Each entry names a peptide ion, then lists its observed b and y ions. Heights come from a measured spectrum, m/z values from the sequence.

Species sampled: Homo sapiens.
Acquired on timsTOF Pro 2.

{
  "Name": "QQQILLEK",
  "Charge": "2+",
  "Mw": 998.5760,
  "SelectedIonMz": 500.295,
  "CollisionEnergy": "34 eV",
  "mz_values": [276.155, 498.267, 502.324, 615.408, 871.525, 385.183, 389.239, 743.466],
  "intensity_values": [999, 873, 797, 683, 619, 569, 569, 519],
  "assignment": ["y2", "b4", "y4", "y5", "y7", "b3", "y3", "y6"]
}

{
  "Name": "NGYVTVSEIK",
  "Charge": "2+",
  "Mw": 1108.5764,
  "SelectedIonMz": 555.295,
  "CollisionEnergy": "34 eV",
  "mz_values": [476.271, 676.388, 775.456, 938.519, 575.340, 335.135, 995.541, 260.197],
  "intensity_values": [999, 688, 443, 341, 311, 239, 209, 138],
  "assignment": ["y4", "y6", "y7", "y8", "y5", "b3", "y9", "y2"]
}

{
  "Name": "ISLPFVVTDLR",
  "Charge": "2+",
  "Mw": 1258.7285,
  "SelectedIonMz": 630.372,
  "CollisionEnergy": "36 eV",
  "mz_values": [946.536, 288.203, 702.414, 1059.620, 603.346, 849.483, 504.278, 972.540, 1146.652],
  "intensity_values": [999, 921, 844, 599, 458, 354, 284, 277, 277],
  "assignment": ["y8", "y2", "y6", "y9", "y5", "y7", "y4", "b9", "y10"]
}

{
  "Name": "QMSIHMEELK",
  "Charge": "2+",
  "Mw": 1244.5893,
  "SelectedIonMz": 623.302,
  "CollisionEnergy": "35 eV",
  "mz_values": [347.138, 518.282, 986.407, 857.364, 649.323, 786.381, 986.498],
  "intensity_values": [999, 666, 572, 520, 479, 343, 270],
  "assignment": ["b3", "y4", "b8", "b7", "y5", "y6", "y8"]
}

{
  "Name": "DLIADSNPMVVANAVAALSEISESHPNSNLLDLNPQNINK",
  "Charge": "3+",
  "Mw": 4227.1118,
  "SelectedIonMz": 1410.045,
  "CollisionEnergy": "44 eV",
  "mz_values": [1411.689, 1359.688, 342.202, 827.437, 615.298, 729.341, 957.435, 528.278, 1056.503, 1155.571],
  "intensity_values": [999, 619, 523, 457, 447, 447, 400, 285, 219, 219],
  "assignment": ["b14", "y25^2", "b3", "y7", "b6", "b7", "b9", "y9^2", "b10", "b11"]
}

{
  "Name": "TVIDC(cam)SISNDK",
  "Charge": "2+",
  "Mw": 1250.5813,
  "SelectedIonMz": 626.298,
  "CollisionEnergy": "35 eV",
  "mz_values": [1051.472, 938.388, 376.183, 823.361, 463.215, 663.331, 589.265, 676.297],
  "intensity_values": [999, 917, 835, 482, 376, 282, 270, 212],
  "assignment": ["y9", "y8", "y3", "y7", "y4", "y6", "b5", "b6"]
}

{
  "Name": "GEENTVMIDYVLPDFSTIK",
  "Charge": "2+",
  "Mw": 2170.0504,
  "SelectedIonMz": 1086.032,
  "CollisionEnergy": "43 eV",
  "mz_values": [430.157, 595.345, 920.509, 807.425, 761.313, 710.372, 630.273, 1152.488, 1251.556, 1410.751, 1182.641, 448.277, 989.424, 1019.577, 531.205, 1541.792, 1297.667, 874.398, 1364.640],
  "intensity_values": [999, 549, 476, 443, 430, 417, 384, 377, 377, 377, 344, 337, 318, 238, 172, 159, 146, 132, 132],
  "assignment": ["b4", "y5", "y8", "y7", "b7", "y6", "b6", "b10", "b11", "y12", "y10", "y4", "b9", "y9", "b5", "y13", "y11", "b8", "b12"]
}

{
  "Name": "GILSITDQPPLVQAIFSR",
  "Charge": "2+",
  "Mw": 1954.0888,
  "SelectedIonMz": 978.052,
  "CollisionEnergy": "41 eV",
  "mz_values": [925.499, 1255.716, 1127.657, 409.219, 700.388, 585.361, 1370.743, 284.197, 1234.704, 933.552, 1030.604, 371.229, 721.399, 828.446],
  "intensity_values": [999, 999, 984, 802, 802, 741, 741, 651, 605, 469, 439, 348, 303, 288],
  "assignment": ["b9", "y11", "y10", "y3", "b7", "b6", "y12", "b3", "b12", "y8", "y9", "b4", "y6", "b8"]
}

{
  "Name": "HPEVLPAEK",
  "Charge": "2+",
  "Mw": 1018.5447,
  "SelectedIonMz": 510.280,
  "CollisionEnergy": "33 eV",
  "mz_values": [444.245, 656.398, 576.314, 744.404, 557.329, 882.493],
  "intensity_values": [999, 571, 461, 373, 263, 99],
  "assignment": ["y4", "y6", "b5", "b7", "y5", "y8"]
}

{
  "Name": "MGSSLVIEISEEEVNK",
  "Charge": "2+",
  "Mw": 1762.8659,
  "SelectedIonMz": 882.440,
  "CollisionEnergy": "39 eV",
  "mz_values": [261.156, 575.286, 1189.595, 276.101, 1146.571, 1288.663, 618.309, 1017.529, 747.352, 930.496, 947.468, 1076.511, 489.267, 688.370, 834.384, 476.217, 817.412, 1401.747, 360.224],
  "intensity_values": [999, 739, 529, 455, 395, 390, 370, 335, 325, 280, 270, 270, 260, 245, 230, 185, 170, 160, 45],
  "assignment": ["y2", "b6", "y10", "b3", "b11", "y11", "y5", "b10", "y6", "b9", "y8", "y9", "y4", "b7", "y7", "b5", "b8", "y12", "y3"]
}

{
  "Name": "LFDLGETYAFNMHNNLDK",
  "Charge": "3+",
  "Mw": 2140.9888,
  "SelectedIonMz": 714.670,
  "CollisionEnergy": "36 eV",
  "mz_values": [376.187, 683.814, 489.267, 261.160, 493.230, 827.370, 1203.557, 871.409, 883.912, 884.393, 1366.621, 602.282, 941.425, 734.338, 489.271, 546.292, 1132.520, 603.310, 740.369, 985.452],
  "intensity_values": [999, 776, 759, 719, 719, 694, 619, 611, 578, 553, 545, 537, 503, 479, 396, 355, 330, 322, 305, 74],
  "assignment": ["b3", "y11^2", "y4", "b2", "y8^2", "y14^2", "y10", "y7", "y15^2", "b15^2", "y11", "y10^2", "y16^2", "y12^2", "b4", "b5", "y9", "y5", "y6", "y8"]
}

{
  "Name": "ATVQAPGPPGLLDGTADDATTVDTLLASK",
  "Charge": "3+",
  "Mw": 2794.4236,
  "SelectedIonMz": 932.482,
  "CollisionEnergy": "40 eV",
  "mz_values": [234.145, 722.383, 418.266, 947.541, 400.219, 471.256, 747.425, 1163.095, 625.330, 1037.531, 819.436, 1234.652, 632.398, 846.493, 568.309, 1198.613, 989.541, 1420.717, 1086.057, 1048.589, 876.457, 675.343, 1119.626, 1274.674],
  "intensity_values": [999, 592, 539, 532, 490, 485, 407, 401, 377, 377, 359, 329, 323, 311, 305, 299, 275, 227, 215, 191, 144, 126, 60, 54],
  "assignment": ["y2", "b8", "y4", "y9", "b4", "b5", "y7", "y24^2", "b7", "y21^2", "b9", "y12", "y6", "y8", "b6", "y25^2", "b11", "y14", "y22^2", "y10", "b10", "y13^2", "y11", "b14"]
}